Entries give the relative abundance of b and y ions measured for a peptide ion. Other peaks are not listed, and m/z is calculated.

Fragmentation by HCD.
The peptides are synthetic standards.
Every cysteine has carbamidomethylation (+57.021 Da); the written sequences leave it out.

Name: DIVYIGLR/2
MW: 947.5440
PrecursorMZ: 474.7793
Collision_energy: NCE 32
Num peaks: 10
175.119 11 y1
229.118 62 b2
288.203 2 y2
328.187 17 b3
345.224 24 y3
458.309 43 y4
491.250 2 b4
604.334 3 b5
621.372 98 y5
720.440 100 y6

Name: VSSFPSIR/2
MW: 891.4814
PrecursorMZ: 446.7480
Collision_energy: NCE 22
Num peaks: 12
175.119 2 y1
187.108 42 b2
236.648 17 y4²⁺
274.140 5 b3
310.182 5 y5²⁺
353.698 3 y6²⁺
397.214 4 y7²⁺
421.208 3 b4
472.288 94 y4
619.356 19 y5
706.388 100 y6
793.420 57 y7

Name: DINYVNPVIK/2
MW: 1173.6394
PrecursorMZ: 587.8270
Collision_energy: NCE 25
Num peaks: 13
147.113 10 y1
229.118 41 b2
260.197 6 y2
343.161 43 b3
416.750 2 y7²⁺
456.318 20 y4
473.771 13 y8²⁺
506.225 16 b4
570.361 38 y5
605.293 4 b5
669.429 85 y6
832.493 48 y7
946.536 100 y8

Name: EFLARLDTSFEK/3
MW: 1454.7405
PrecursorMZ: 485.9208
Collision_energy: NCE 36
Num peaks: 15
147.113 58 y1
276.155 28 y2
277.118 15 b2
423.224 17 y3
498.261 19 y8²⁺
510.256 17 y4
533.780 100 y9²⁺
590.322 51 y10²⁺
611.304 22 y5
663.856 3 y11²⁺
726.330 7 y6
730.425 2 b6
839.415 6 y7
1033.531 17 b9
1180.600 2 b10

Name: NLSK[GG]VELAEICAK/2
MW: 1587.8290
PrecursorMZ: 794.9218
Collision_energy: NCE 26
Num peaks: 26
147.113 7 y1
218.150 7 y2
228.134 35 b2
315.166 11 b3
378.181 33 y3
491.265 22 y4
557.304 16 b4
620.307 22 y5
637.842 25 y10²⁺
656.373 26 b5
681.358 96 y11²⁺
686.350 4 b11²⁺
691.344 45 y6
737.900 48 y12²⁺
785.415 14 b6
804.428 39 y7
898.499 15 b7
933.471 100 y8
969.536 11 b8
1032.539 99 y9
1098.579 10 b9
1211.663 11 b10
1274.677 31 y10
1361.709 40 y11
1371.694 4 b11
1442.731 3 b12

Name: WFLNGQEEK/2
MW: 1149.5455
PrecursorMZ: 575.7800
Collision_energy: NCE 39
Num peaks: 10
147.113 40 y1
276.155 42 y2
334.155 29 b2
405.198 30 y3
447.239 12 b3
533.257 12 y4
590.278 75 y5
704.321 80 y6
817.405 100 y7
964.473 49 y8

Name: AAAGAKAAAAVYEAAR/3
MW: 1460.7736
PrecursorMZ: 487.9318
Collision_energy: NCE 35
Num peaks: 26
136.074 44 Imm-Y
143.081 20 b2
175.119 18 y1
214.119 5 b3
246.156 6 y2
271.140 6 b4
305.153 5 y5²⁺
306.677 2 b8²⁺
317.193 39 y3
342.177 6 b5
377.714 1 b10²⁺
446.236 54 y4
470.272 15 b6
541.309 25 b7
560.809 2 y11²⁺
609.299 100 y5
612.346 27 b8
660.357 4 y14²⁺
683.383 23 b9
708.367 17 y6
754.421 27 b10
779.405 9 y7
850.442 8 y8
853.489 6 b11
921.479 10 y9
992.516 12 y10

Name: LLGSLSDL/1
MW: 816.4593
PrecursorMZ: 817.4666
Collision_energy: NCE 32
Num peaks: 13
132.102 12 y1
227.175 88 b2
247.129 27 y2
284.197 39 b3
334.161 38 y3
371.229 100 b4
447.245 18 y4
484.313 18 b5
534.277 5 y5
571.345 8 b6
591.298 11 y6
686.372 25 b7
704.383 12 y7

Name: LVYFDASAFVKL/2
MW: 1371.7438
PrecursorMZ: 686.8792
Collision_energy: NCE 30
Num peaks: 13
213.160 99 b2
260.197 41 y2
359.265 13 y3
376.223 24 b3
506.334 14 y4
577.371 11 y5
580.803 7 y10²⁺
664.403 16 y6
735.440 27 y7
850.467 68 y8
997.535 57 y9
1160.599 100 y10
1259.667 8 y11

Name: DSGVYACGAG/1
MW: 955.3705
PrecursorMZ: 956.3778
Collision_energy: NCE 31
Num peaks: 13
147.076 2 y2
203.066 4 b2
204.098 6 y3
260.088 39 b3
359.156 100 b4
364.129 92 y4
435.166 28 y5
522.219 34 b5
593.257 43 b6
598.229 23 y6
753.287 8 b7
810.309 8 b8
881.346 7 b9